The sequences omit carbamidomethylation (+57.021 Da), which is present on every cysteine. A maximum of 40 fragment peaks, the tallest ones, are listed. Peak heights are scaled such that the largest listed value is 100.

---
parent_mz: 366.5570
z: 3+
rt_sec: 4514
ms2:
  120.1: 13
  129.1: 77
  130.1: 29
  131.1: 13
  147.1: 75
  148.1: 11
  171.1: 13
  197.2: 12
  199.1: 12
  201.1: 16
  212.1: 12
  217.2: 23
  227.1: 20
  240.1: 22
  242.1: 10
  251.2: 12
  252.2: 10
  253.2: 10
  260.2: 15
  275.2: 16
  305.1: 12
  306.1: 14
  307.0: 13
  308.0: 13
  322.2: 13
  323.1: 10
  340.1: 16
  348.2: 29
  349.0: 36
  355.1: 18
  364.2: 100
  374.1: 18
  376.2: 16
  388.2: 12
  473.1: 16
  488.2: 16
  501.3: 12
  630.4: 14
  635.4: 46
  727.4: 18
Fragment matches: y1 +K = 147.1, y2 +K = 275.2, y3 +L = 388.2, y4 +I = 501.3, y4++ = 251.2, y5 +E = 630.4, y6 +P = 727.4, y6++ = 364.2, y1-H2O = 129.1, b2-H2O = 240.1
Assignment: EQLPEILKK
Conf.: high
Competing matches: none found
PTMs: none
Elemental formula: C50H88N12O15
Precursor error: -0.0 ppm
Share of listed intensity explained: 42%
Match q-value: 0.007
Protein match: Melanoma-associated antigen B4 (Mageb4, A2A9R3)
Observed mass: 1096.649 Da
Residues whose order the peaks leave open: E1-L3

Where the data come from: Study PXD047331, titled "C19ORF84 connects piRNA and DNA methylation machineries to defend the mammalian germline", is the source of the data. Organism of origin: Mus musculus. Protease: trypsin. How were the spectra acquired? On Orbitrap Fusion Lumos, using HCD. The fragment scans are low resolution (about ±0.5 m/z).